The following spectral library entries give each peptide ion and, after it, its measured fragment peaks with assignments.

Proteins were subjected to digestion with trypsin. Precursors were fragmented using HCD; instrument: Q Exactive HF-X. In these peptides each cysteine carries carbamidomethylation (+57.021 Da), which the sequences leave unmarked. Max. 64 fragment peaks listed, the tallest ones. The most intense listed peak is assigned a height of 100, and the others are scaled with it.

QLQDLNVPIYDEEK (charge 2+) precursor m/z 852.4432
(101.073, 12) = a1 / (129.068, 3)
(129.104, 6) = y1-H2O / (130.088, 3) = y1-NH3
(147.115, 7) = y1 / (175.122, 4)
(196.148, 7) / (197.132, 15) = VP internal
(201.126, 3) = DL-CO internal / (211.147, 3) = PI internal
(214.158, 26) = a2 / (224.143, 9) = b2-H2O
(225.126, 9) = b2-NH3 / (228.138, 3) = LN internal
(229.121, 3) = DL internal / (242.153, 15) = b2
(244.096, 13) = QD internal / (258.149, 5) = y2-H2O
(276.160, 5) = y2 / (300.932, 3)
(343.167, 4) = DLN internal / (352.203, 6) = b3-H2O
(353.187, 17) = b3-NH3 / (357.182, 8) = LQD internal
(370.214, 7) = b3 / (387.193, 5) = y3-H2O
(405.204, 6) = y3 / (422.208, 4)
(428.220, 3) / (454.199, 3)
(467.232, 10) = b4-H2O / (468.216, 36) = b4-NH3
(471.222, 3) / (485.242, 5) = b4
(489.241, 7) = PIYD internal / (520.232, 13) = y4
(553.275, 6) / (570.306, 3)
(580.321, 4) = b5-H2O / (581.302, 9) = b5-NH3
(618.284, 6) = PIYDE internal / (683.294, 18) = y5
(694.360, 6) = b6-H2O / (695.349, 4) = b6-NH3
(722.859, 3) = y12-H2O²⁺ / (747.329, 6) = PIYDEE internal
(793.432, 10) = b7-H2O / (794.419, 15) = b7-NH3
(796.382, 3) = y6 / (834.450, 3)
(834.923, 3) / (835.437, 4)
(843.435, 27) = prec-H2O²⁺ / (859.389, 3)
(875.427, 4) = y7-H2O / (893.438, 100) = y7
(992.509, 17) = y8 / (1089.529, 3) = y9-NH3
(1106.552, 22) = y9 / (1162.579, 4)
(1219.637, 9) = y10 / (1334.665, 13) = y11
(1445.697, 6) = y12-NH3 / (1462.730, 8) = y12
ID confidence: very strong

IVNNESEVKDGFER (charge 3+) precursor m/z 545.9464
(101.072, 4) / (102.057, 8) = imm(E)
(120.083, 5) = imm(F) / (123.057, 9)
(129.104, 19) / (136.077, 4)
(147.115, 5) / (155.084, 4)
(173.094, 10) / (175.122, 33) = y1
(184.075, 6) / (185.168, 100) = a2
(200.142, 6) / (201.088, 4)
(201.125, 5) / (212.070, 7)
(213.163, 28) = b2 / (214.122, 7) = VN internal
(215.143, 8) / (216.100, 4) = NE-CO internal
(229.097, 19) = NN internal / (235.111, 5)
(243.137, 7) / (244.097, 6) = NE internal
(258.111, 7) / (271.180, 6)
(288.207, 37) / (300.946, 4)
(304.166, 4) = y2 / (341.113, 5)
(358.140, 12) = NNE internal / (425.732, 5) = y7²⁺
(488.957, 8) / (508.259, 30) = y4
(524.757, 4) / (528.287, 12)
(533.769, 14) = y9²⁺ / (589.285, 5) = y10-H2O²⁺
(592.257, 4) / (598.291, 10) = y10²⁺
(623.287, 29) = y5 / (646.803, 4) = y11-NH3²⁺
(655.313, 22) = y11²⁺ / (660.305, 5)
(660.806, 5) / (663.295, 8)
(694.820, 4) / (695.314, 7)
(703.332, 5) = y12-H2O²⁺ / (703.824, 23) = y12-NH3²⁺
(712.337, 85) = y12²⁺ / (717.822, 7)
(734.333, 10) / (751.385, 22) = y6
(753.362, 6) = y13-NH3²⁺ / (761.871, 36) = y13²⁺
(830.424, 9) / (847.422, 5)
(850.452, 15) = y7 / (889.471, 5)
(979.499, 10) = y8 / (980.485, 4)
(1066.532, 24) = y9 / (1195.586, 7) = y10
ID confidence: very strong

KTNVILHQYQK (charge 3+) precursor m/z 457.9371
(101.073, 53) = imm(Q) / (110.073, 50) = imm(H)
(120.082, 7) / (127.089, 21)
(129.068, 21) / (129.104, 100) = y1-H2O
(130.088, 15) = y1-NH3 / (136.077, 13) = imm(Y)
(147.115, 18) = y1 / (155.084, 34)
(173.131, 13) / (175.122, 16)
(183.079, 12) / (183.151, 6)
(186.126, 8) / (216.101, 20)
(244.169, 8) / (264.111, 7)
(270.154, 23) / (282.124, 20)
(300.954, 6) / (311.140, 12)
(315.172, 12) / (352.185, 11) = y5²⁺
(359.245, 10) / (366.212, 15)
(373.703, 6) / (374.210, 9)
(386.208, 6) / (410.183, 8)
(426.236, 7) = b4-NH3 / (442.248, 65)
(446.573, 7) / (452.261, 25) = prec-NH3³⁺
(452.576, 77) / (467.782, 7) = b8²⁺
(481.274, 8) / (488.289, 14)
(514.781, 12) / (523.784, 17)
(539.303, 19) / (564.255, 10)
(566.300, 10) = y4 / (570.297, 9)
(578.806, 6) / (579.301, 26)
(587.810, 6) / (596.324, 30)
(597.326, 30) / (603.319, 27)
(621.833, 17) / (622.346, 23) = y10²⁺
(678.842, 6) / (703.364, 18) = y5
(731.412, 11) / (775.398, 7)
(806.477, 7) / (816.446, 13) = y6
(831.423, 8) / (832.422, 13)
(864.480, 6) / (929.537, 10) = y7
(960.548, 11) / (961.543, 29)
ID confidence: very strong

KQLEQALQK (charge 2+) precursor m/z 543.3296
(101.073, 10) / (102.057, 7)
(110.073, 61) / (129.068, 6)
(129.104, 100) / (130.088, 22) = y1-NH3
(136.078, 30) / (143.120, 8)
(147.115, 38) = y1 / (157.136, 5)
(169.136, 5) / (175.122, 7)
(183.152, 5) / (197.131, 5)
(200.142, 6) / (213.091, 11)
(218.153, 39) / (226.122, 18)
(227.106, 5) / (240.137, 12) = b2-NH3
(244.097, 7) / (251.117, 6)
(257.165, 7) / (258.148, 42) = y2-NH3
(268.144, 9) / (269.128, 16)
(286.155, 12) / (300.941, 7)
(326.176, 7) / (353.224, 12)
(358.696, 6) = y6²⁺ / (384.172, 19)
(401.234, 5) / (412.167, 33)
(442.275, 7) / (450.771, 10)
(461.243, 10) / (479.285, 19)
(532.282, 12) / (534.805, 20) = prec-NH3²⁺
(535.299, 6) / (605.340, 7)
(607.815, 5) / (608.312, 6)
(624.245, 11) / (627.332, 5) = b5
(645.344, 11) / (647.307, 16)
(683.348, 5) / (688.390, 10)
(698.371, 16) = b6 / (716.383, 38) = y6
(737.333, 6) / (770.383, 5)
(783.461, 7) = a7 / (801.468, 33)
(811.456, 16) = b7 / (829.468, 24) = y7
(900.535, 10) / (921.423, 5)
(922.412, 6) / (939.518, 8) = b8
(957.530, 5) = y8 / (958.525, 9)
ID confidence: very strong